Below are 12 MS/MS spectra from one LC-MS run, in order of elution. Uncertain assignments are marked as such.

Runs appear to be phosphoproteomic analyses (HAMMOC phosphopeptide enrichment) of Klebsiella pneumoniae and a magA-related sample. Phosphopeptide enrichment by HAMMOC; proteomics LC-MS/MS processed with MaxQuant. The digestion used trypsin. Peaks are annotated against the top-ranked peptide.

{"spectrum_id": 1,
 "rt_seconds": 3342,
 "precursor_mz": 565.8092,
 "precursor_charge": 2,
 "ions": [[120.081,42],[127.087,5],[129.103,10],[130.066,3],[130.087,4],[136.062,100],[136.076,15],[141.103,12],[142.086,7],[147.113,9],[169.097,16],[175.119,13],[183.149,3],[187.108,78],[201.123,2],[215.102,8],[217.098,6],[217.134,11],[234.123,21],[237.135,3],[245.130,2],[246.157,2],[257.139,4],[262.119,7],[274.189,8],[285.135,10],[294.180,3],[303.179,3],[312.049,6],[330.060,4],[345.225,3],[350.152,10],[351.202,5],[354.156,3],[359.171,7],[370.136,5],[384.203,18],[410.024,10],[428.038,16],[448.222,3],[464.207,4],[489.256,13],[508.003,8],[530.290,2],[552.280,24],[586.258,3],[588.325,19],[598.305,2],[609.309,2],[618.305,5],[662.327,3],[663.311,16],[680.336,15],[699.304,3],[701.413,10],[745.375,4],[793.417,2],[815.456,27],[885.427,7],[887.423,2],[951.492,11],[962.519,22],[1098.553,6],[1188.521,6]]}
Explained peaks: y1 (175.119) | y2 (303.179) | y3 (489.256) | y4 (588.325) | y5 (701.413) | y6 (815.456) | y7 (962.519) | y8 2+ (530.290) | b2 (169.097) | a2 (141.103) | int. PFN (359.171) | imm(F) (120.081)
Likeliest peptide: APFNLVWQR
Conf.: 99%

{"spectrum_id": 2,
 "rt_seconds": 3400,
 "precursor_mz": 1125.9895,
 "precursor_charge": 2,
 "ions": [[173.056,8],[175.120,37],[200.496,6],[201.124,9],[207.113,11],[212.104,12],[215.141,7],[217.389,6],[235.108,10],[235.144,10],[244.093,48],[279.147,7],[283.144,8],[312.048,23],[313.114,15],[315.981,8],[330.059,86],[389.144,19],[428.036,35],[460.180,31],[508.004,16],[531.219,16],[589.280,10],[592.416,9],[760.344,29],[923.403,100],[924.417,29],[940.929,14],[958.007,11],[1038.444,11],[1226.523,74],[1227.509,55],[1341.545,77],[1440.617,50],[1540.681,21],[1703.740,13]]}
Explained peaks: y1 (175.120) | y5 (589.280) | y7 (760.344) | y8 (923.403) | y9 (1038.444) | y11 (1226.523) | y12 (1341.545) | y13 (1440.617) | b2 (173.056) | b3 (244.093) | b6-H2O (531.219) | int. SF-CO (207.113) | int. SF (235.108)
Likeliest peptide: DGAASFYVVDTSDYGNGGNWR
Conf.: 99%

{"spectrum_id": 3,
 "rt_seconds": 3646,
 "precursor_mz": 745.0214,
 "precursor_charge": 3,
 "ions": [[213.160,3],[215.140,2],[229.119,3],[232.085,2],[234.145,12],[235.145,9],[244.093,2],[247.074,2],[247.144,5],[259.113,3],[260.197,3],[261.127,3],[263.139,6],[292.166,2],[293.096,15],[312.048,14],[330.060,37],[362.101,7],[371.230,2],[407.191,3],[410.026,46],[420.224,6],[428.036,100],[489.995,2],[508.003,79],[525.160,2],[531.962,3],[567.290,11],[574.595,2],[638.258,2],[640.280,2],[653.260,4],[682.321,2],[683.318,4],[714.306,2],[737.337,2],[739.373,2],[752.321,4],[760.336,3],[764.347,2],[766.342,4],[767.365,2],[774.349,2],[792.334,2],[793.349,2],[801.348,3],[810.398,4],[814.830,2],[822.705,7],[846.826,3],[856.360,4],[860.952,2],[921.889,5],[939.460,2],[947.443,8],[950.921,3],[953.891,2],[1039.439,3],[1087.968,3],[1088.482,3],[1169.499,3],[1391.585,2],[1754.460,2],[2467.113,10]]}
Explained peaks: y2 (234.145) | y3 (420.224) | y4 (567.290) | y5 (682.321) | y7 (947.443) | b2 (292.166) | b3 (407.191) | y6-NH3 (793.349) | b13-H2O 2+ (767.365)
Likeliest peptide: KYDVDLVVC(+57.02)GHHQDFWSK
Conf.: 90%

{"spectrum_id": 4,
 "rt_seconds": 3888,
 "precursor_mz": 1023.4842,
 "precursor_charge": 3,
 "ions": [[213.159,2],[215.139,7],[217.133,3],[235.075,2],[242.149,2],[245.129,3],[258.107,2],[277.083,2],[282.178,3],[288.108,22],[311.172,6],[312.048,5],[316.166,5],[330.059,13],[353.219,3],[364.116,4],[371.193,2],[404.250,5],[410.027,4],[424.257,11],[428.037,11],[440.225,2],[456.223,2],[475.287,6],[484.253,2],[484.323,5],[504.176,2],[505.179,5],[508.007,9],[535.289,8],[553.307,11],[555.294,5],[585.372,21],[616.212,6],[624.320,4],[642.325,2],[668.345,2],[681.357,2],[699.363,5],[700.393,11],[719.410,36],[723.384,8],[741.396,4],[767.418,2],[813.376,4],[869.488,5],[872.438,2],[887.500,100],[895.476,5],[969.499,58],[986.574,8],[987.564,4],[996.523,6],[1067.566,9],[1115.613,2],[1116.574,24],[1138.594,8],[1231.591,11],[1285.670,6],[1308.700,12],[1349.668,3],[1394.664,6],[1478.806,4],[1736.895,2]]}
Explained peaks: y5 (668.345) | y6 (767.418) | y7 (895.476) | y8 (996.523) | y9 (1067.566) | y10 (1138.594) | y12 (1308.700) | y14 (1478.806) | y16 (1736.895) | b2 (213.159) | y22-NH3 2+ (1231.591)
Likeliest peptide: IVDDM(+15.99)FETMYAEEGIGLAATQVDIHQR
Conf.: 45%
Lower-ranked matches: IVDDMFETM(+15.99)YAEEGIGLAATQVDIHQR, 45%
Localization is not certain.

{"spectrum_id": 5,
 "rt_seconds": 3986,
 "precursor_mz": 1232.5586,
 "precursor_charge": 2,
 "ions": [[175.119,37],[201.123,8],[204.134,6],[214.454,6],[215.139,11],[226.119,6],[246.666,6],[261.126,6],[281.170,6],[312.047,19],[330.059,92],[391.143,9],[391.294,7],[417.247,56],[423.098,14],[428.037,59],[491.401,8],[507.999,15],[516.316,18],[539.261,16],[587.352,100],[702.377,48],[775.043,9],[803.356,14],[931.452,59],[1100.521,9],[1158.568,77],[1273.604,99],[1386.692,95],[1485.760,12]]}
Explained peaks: y1 (175.119) | y3 (417.247) | y4 (516.316) | y5 (587.352) | y6 (702.377) | y8 (931.452) | y10 (1158.568) | y11 (1273.604) | y12 (1386.692) | y13 (1485.760) | b5-H2O (539.261) | a2 (215.139) | int. GWM(+15.99) (391.143) | int. M(+15.99)C(+57.02)D (423.098)
Likeliest peptide: ELAGWM(+15.99)C(+57.02)DVLDNINDDAVIER
Conf.: 99%

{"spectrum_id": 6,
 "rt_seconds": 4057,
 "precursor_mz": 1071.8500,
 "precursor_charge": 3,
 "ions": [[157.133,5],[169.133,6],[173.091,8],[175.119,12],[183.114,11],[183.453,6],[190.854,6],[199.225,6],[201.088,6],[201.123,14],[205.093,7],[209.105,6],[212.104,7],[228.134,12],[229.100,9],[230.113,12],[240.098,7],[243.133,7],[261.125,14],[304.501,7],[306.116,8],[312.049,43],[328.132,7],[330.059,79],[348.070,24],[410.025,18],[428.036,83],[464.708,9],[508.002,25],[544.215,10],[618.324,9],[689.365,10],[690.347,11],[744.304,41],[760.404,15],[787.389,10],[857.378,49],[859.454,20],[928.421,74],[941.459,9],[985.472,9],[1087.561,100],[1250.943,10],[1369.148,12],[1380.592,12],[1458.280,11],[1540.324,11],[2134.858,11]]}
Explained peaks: y6 (618.324) | y7 (689.365) | y8 (760.404) | y9 (859.454) | y11 (1087.561) | b2 (209.105) | b7 (744.304) | b8 (857.378) | b9 (928.421) | b9 2+ (464.708) | y2-NH3 (201.123) | b3-H2O (306.116)
Likeliest peptide: HADAGYEIAIEC(+57.02)AAEQGLNLPMVAATQGNAK
Conf.: 90%

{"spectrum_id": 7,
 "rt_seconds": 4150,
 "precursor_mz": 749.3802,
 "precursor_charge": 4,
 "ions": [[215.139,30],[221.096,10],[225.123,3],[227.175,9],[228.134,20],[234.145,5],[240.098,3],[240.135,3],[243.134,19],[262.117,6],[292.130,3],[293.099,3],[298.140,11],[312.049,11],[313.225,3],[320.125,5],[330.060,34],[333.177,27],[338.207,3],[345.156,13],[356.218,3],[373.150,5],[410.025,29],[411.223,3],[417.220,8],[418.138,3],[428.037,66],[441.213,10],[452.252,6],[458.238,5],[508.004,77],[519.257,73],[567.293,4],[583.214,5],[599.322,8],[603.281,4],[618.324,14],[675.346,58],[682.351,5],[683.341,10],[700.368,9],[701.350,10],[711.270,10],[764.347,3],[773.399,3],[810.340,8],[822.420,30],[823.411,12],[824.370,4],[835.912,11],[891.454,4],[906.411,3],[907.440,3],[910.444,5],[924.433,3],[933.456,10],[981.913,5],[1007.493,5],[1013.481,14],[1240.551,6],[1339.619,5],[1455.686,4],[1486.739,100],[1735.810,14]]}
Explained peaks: y4 (417.220) | y6 (603.281) | y8 (773.399) | y9 (910.444) | y14 (1455.686) | b3 (313.225) | b15 2+ (891.454) | b17 2+ (1007.493) | b16-NH3 2+ (933.456)
Likeliest peptide: AKILVLYYSMYGHIETMAHAVADGANR
Conf.: 90%

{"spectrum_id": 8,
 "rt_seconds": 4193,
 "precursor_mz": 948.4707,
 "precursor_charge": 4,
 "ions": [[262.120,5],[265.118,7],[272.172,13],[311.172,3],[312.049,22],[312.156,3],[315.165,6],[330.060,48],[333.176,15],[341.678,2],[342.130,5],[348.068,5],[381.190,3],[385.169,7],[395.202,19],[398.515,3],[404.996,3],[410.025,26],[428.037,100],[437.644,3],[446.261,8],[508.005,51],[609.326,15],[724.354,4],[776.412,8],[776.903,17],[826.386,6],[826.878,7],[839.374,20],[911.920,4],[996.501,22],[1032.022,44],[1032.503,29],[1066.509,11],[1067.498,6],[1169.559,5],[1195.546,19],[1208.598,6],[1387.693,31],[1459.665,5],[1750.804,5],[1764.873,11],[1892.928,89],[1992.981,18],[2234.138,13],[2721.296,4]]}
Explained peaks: y3 (333.176) | y4 (446.261) | y5 (609.326) | y6 (724.354) | y7 (839.374) | y9 (1066.509) | y10 (1195.546) | y12 (1459.665) | b14 2+ (776.412) | b17 (1892.928) | b18 2+ (996.501) | b19 2+ (1032.022) | y3-H2O (315.165) | int. PDE (342.130)
Likeliest peptide: KLPTADLEDDRPSLPDEVALGVTYENIDDYLEGK
Conf.: 90%

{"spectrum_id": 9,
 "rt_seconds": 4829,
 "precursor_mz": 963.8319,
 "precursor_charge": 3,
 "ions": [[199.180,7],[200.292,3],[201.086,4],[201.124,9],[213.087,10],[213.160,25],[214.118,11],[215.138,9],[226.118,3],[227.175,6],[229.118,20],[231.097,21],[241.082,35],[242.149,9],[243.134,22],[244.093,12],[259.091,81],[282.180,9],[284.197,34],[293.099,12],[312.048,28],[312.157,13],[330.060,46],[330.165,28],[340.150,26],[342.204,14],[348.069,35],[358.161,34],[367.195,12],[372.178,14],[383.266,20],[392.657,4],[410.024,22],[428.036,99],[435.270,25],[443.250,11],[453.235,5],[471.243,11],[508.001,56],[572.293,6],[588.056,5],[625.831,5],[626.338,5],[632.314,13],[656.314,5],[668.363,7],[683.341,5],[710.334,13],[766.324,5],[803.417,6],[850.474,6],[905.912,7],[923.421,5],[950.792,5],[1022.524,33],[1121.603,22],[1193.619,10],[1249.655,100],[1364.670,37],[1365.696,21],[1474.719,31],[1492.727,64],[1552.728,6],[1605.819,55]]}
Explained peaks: y3 (435.270) | y8 (1022.524) | y9 (1121.603) | y11 (1249.655) | y12 (1364.670) | y13 (1492.727) | y14 (1605.819) | y14 2+ (803.417) | b2 (259.091) | b3 (358.161) | b4 (471.243) | y13-H2O (1474.719) | b2-H2O (241.082) | b3-H2O (340.150) | b4-H2O (453.235) | a2 (231.097) | a3 (330.165) | a4 (443.250) | int. LL-CO (199.180) | int. VT (201.124) | int. VI (213.160) | int. LT (215.138) | int. LL (227.175) | int. EV (229.118) | int. IQ (242.149) | int. IE (243.134) | int. QD (244.093) | int. EVI (342.204) | int. IEE (372.178)
Likeliest peptide: EEVIEELTDLLIQDGAVTNKEDFIR
Conf.: 90%

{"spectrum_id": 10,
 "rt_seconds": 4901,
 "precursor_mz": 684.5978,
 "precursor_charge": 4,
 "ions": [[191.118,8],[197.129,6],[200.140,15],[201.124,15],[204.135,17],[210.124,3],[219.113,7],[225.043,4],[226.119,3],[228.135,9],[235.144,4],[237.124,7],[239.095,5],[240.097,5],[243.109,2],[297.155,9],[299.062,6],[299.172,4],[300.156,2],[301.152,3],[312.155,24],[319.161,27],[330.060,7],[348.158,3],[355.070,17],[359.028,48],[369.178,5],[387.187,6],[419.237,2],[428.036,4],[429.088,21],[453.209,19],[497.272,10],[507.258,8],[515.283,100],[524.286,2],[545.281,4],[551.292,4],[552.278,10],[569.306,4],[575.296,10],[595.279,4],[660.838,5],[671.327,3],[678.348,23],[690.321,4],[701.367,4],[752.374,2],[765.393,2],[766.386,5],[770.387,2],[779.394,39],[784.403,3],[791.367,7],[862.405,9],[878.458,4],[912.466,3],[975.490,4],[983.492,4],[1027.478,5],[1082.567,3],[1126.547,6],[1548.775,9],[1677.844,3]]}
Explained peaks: y2 (204.135) | y3 (319.161) | y5 (515.283) | y6 (678.348) | y7 (779.394) | y8 (878.458) | b2 (228.135) | b3 (299.172) | b6 (569.306) | y3-H2O (301.152) | y5-H2O (497.272) | b2-H2O (210.124) | b5-NH3 (453.209) | b6-H2O (551.292) | b6-NH3 (552.278) | b8-H2O (765.393) | b10-H2O (983.492) | b11-H2O (1082.567) | b13-H2O 2+ (660.838) | b15-H2O (1548.775) | a2 (200.140) | precursor 3+ (912.466) | int. AF-CO (191.118) | int. PV (197.129) | int. TV (201.124) | int. AF (219.113) | int. ANG (243.109) | int. PVD (312.155) | int. PVDG (369.178)
Likeliest peptide: QVANGVVDAFVHTVEQYVTYPVDGK
Conf.: 90%

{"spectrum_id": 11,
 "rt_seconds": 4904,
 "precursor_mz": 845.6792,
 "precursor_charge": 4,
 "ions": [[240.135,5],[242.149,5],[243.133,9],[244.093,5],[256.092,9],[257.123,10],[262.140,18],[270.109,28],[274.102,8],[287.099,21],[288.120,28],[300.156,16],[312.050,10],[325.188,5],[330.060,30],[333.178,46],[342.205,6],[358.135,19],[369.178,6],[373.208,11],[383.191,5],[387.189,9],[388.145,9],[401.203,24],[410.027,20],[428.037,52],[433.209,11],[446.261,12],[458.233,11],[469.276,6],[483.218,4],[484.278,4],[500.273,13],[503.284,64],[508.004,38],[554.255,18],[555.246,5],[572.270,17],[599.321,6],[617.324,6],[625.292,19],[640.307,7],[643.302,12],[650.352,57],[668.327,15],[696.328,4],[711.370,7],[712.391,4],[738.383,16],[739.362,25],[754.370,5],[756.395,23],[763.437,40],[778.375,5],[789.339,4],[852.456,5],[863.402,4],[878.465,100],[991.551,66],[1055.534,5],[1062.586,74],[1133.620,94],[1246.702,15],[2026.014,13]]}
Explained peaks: y2 (262.140) | y3 (333.178) | y4 (446.261) | y5 (503.284) | y6 (650.352) | y7 (763.437) | y8 (878.465) | y9 (991.551) | y10 (1062.586) | y11 (1133.620) | y12 (1246.702) | b3 (288.120) | b4 (401.203) | b5 (500.273) | b8 (756.395) | b11 (1055.534) | b3-H2O (270.109) | b4-H2O (383.191) | b7-NH3 (668.327) | b8-H2O (738.383) | b8-NH3 (739.362) | b9-NH3 (852.456) | a4 (373.208) | int. IAG (242.149) | int. EI (243.133) | int. ADS-H2O (256.092) | int. ANA (257.123) | int. ADS (274.102) | int. GGGD (287.099) | int. IAD (300.156) | int. EIV (342.205) | int. IADS (387.189) | int. DLFG (433.209)
Likeliest peptide: GTEIVANAIADSEGFSIAGGGDTLAAIDLFGIADK
Conf.: 90%

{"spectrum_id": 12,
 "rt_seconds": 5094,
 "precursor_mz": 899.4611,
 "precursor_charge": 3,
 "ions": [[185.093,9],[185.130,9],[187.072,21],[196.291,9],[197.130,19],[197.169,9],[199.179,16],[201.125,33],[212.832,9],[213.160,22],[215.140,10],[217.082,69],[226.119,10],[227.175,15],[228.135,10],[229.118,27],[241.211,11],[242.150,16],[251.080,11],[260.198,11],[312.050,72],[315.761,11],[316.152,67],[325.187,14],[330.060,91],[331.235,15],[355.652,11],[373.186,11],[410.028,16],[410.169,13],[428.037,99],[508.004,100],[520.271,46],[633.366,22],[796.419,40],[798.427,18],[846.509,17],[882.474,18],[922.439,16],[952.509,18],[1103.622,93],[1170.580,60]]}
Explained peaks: y5 (520.271) | y6 (633.366) | y7 (796.419) | y9 (952.509) | b2 (217.082) | b3 (316.152) | b11 (1170.580)
Likeliest peptide: SEVVEGVIVEEGSVISMGVYLGQSTK
Conf.: 65%
Lower-ranked matches: SEVVEGVIVEEGSVISMGVYIGQSTK, 25%
The I/L forms fit the peaks equally well.